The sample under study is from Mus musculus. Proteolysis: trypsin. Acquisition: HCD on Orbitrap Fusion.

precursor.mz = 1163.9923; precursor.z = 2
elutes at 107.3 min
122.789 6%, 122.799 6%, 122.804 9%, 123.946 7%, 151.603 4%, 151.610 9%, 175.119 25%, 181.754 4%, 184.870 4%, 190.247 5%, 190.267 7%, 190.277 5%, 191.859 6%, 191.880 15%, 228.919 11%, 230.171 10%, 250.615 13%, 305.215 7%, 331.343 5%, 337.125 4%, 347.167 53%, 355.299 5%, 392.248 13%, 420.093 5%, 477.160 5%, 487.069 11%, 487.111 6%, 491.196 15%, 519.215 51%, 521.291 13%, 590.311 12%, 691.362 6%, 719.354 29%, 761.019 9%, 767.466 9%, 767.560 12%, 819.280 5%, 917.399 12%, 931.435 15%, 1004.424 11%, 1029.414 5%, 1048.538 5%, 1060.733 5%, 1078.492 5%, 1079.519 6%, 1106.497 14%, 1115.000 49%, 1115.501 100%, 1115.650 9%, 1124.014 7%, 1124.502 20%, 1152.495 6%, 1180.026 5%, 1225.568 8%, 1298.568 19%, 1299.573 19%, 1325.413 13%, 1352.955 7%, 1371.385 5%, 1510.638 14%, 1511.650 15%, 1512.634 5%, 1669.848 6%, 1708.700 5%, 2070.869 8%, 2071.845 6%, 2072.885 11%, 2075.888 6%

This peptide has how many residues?
The peptide has 18 residues.

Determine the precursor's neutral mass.
2325.970 Da, found by subtracting 1.00728 from the m/z and multiplying the difference by 2.

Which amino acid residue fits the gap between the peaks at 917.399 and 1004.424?
Delta = 87.025; match: serine (S) (residue mass 87.032).

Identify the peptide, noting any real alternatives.
(tmtpro)-SES(ph)EPDFFSPSVDGDGDR
Confidence: very high
Alternative assignments: n/a

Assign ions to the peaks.
  1115.501 p-H3PO4++ 13C
  347.167 y_3
  519.215 y_5
  1115.000 p-H3PO4++
  719.354 b_4-H3PO4
  175.119 y_1
  1299.573 y_12 13C
  1298.568 y_12
  1511.650 y_14 13C
  931.435 b_6-H3PO4
  1510.638 y_14
  392.248 b_1
  521.291 b_2
  917.399 y_9
  590.311 b_3-H3PO4
  1004.424 y_10
  1225.568 b_8-H3PO4
  305.215 intact tag
  1029.414 b_6
  1078.492 b_7-H3PO4
  1708.700 y_16-H3PO4

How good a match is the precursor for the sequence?
The theoretical m/z is 1163.9872, which gives an error of +4.3 ppm.

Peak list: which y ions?
y1, y3, y5, y9, y10, y12 and y14.